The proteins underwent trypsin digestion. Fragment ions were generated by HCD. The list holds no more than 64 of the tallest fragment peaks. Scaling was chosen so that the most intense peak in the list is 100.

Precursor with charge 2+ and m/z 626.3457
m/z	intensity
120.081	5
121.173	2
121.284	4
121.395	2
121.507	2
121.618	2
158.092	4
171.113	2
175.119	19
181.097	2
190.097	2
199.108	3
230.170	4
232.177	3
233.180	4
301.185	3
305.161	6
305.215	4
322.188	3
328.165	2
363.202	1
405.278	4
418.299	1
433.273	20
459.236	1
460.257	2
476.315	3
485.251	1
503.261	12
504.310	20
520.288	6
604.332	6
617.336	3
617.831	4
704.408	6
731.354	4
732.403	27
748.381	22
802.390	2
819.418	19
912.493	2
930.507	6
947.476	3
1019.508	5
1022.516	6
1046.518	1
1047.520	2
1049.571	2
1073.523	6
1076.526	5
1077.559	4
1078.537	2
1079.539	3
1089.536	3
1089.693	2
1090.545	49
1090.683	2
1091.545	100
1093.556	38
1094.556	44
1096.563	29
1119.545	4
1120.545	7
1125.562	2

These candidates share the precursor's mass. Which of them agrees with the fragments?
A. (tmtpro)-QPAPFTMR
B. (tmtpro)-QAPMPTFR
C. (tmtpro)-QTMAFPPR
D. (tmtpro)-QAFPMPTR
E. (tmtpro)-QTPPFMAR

Candidate B. Tally of matched b and y ions: 4 for A, 9 for B, 4 for C, 6 for D and 4 for E.

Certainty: 0.98
Peak assignments:
ion	m/z
F immonium	120.081
y1-17	158.092
y1	175.119
y2-17	305.161
intact tag	305.215
y2	322.188
a1	405.278
b1	433.273
a2	476.315
y4-17	503.261
b2	504.310
y4	520.288
precursor-18(2+)	617.336
precursor-17(2+)	617.831
a4	704.408
y6-17	731.354
b4	732.403
y6	748.381
y7-17	802.390
y7	819.418
b6-18	912.493
b6	930.507